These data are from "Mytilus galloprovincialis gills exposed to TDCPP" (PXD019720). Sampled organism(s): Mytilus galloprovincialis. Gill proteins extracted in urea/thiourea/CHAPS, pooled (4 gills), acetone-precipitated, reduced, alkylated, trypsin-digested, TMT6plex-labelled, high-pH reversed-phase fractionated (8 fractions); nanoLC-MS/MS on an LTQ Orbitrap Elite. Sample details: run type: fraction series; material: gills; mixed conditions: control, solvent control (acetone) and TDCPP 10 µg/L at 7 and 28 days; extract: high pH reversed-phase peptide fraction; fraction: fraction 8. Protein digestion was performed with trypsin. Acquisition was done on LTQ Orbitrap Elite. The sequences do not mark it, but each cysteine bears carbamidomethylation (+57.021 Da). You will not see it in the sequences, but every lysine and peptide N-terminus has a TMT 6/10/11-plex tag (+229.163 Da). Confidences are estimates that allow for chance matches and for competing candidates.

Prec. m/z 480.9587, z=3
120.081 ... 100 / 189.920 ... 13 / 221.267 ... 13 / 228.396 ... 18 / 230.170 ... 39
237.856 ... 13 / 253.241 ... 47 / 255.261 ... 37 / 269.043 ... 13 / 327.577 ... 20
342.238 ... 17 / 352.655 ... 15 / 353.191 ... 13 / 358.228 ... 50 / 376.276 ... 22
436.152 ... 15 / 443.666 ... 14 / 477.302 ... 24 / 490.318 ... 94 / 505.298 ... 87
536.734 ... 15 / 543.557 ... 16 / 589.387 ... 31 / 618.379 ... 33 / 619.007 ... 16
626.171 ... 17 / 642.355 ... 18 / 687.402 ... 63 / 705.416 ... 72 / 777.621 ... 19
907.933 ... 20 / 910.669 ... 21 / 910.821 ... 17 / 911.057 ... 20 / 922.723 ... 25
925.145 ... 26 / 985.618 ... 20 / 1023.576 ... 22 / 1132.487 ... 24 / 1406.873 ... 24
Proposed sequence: QFISFVNK
Certainty: 0.99
Molecular formula: C63[13C]8H111N13[15N]2O16; Calculated monoisotopic mass: 1439.8542 Da; Backbone bonds with an ion: 7 of 7; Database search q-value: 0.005; Source protein: Aspartyl aminopeptidase (MGAL_10B022580, A0A8B6CUP0); Position in protein: 24-31; Observed mass: 1439.854 Da
What each peak is: [(120.081, "Imm-F"), (490.318, "y2"), (505.298, "b2"), (705.416, "b4"), (687.402, "b4-H2O"), (358.228, "b1"), (230.170, "cleaved tag"), (618.379, "b3"), (589.387, "y3"), (477.302, "a2"), (376.276, "y1")]